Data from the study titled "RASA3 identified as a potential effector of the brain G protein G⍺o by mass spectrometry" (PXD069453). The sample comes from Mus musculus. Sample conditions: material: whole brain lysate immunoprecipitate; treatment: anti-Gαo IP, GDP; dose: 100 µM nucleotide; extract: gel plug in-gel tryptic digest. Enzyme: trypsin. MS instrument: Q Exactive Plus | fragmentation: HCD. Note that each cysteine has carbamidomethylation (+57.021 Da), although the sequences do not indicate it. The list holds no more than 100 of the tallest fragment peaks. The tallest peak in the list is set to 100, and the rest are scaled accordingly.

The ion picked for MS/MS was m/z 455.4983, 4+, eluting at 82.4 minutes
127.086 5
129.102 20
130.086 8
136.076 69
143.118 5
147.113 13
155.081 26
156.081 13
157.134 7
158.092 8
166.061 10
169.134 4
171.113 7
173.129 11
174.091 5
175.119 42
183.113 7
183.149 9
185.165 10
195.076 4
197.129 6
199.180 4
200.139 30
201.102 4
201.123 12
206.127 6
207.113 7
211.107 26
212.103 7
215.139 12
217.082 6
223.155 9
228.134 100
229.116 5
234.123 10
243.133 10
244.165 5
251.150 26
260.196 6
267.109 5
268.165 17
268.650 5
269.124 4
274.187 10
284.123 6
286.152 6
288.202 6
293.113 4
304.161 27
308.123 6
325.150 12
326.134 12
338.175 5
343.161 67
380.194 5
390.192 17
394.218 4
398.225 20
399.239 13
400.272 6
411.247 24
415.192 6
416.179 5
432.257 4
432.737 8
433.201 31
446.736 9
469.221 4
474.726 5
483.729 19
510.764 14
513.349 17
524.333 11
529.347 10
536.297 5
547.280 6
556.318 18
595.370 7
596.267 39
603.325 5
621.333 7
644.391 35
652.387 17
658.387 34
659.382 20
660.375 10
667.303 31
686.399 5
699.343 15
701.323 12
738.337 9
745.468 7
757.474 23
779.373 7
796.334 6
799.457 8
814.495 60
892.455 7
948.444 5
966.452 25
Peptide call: RLEHGEGLQFGAIHVR
Probability: 0.99
Other possibilities: none found
Mods: none | Calculated mass: 1817.9649 Da | Precursor error: -0.4 ppm | Intensity explained: 15% | Bond coverage: 11 of 15 | Protein: Hydroxyacylglutathione hydrolase-like protein (Haghl, Q9DB32) | Measured neutral mass: 1817.964 Da | Order not shown by the fragments: R1-E3, G5-G7
Interpreted peaks: 175.119 is y1 | 274.187 is y2 | 411.247 is y3 | 206.127 is y3^2 | 524.333 is y4 | 595.370 is y5 | 652.387 is y6 | 799.457 is y7 | 399.239 is b3 | 536.297 is b4 | 268.650 is b4^2 | 779.373 is b7 | 390.192 is b7^2 | 892.455 is b8 | 446.736 is b8^2 | 510.764 is b9^2 | 158.092 is y1-NH3 | 394.218 is y3-NH3 | 127.086 is b2-NH3^2